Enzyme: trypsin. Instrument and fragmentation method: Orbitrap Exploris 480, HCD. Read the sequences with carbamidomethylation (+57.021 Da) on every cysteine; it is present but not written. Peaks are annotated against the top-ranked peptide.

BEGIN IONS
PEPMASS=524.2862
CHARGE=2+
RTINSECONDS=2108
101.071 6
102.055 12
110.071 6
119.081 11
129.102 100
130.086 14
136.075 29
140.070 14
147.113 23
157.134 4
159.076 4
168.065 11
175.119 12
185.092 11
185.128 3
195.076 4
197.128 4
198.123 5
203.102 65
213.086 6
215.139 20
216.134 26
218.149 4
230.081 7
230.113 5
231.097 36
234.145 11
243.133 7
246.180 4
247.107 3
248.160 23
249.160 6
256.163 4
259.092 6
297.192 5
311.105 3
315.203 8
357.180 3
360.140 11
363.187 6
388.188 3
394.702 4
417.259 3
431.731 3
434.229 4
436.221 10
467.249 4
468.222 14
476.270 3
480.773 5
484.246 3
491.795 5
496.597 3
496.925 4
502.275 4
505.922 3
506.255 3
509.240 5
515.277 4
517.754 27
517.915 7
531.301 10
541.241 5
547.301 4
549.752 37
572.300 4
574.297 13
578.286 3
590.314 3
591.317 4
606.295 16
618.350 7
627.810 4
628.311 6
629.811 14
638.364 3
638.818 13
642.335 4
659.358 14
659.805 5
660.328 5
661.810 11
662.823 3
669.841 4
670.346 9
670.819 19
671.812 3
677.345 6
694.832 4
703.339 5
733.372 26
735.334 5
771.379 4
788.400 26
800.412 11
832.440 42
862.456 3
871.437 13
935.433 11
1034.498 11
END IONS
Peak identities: 147.113 -> y1 | 248.160 -> y2 | 363.187 -> y3 | 476.270 -> y4 | 618.350 -> y6 | 733.372 -> y7 | 832.440 -> y8 | 480.773 -> y9++ | 216.134 -> b2 | 315.203 -> b3 | 572.300 -> b6 | 800.412 -> b8 | 129.102 -> y1-H2O | 130.086 -> y1-NH3 | 198.123 -> b2-H2O | 297.192 -> b3-H2O | 515.277 -> precursor-H2O++ | 256.163 -> AAI internal
Best hit: SKVDAAIDTK
Match confidence: high
Other possibilities: none
Mods: none; Chemical formula: C44H78N12O17; Error: -2.8 ppm; Intensity explained: 30%; Cleavages seen: 8 of 9; Measured neutral mass: 1046.558 Da; Residues whose order the peaks leave open: none
Probably mixed in: TEEIYM(ox)EQNNKR (3+, m/z 524.24): 175.119 -> y1 | 231.097 -> b2 | 360.140 -> b3 | 417.259 -> y3 | 531.301 -> y4 | 659.358 -> y5 | 788.400 -> y6 | 935.433 -> y7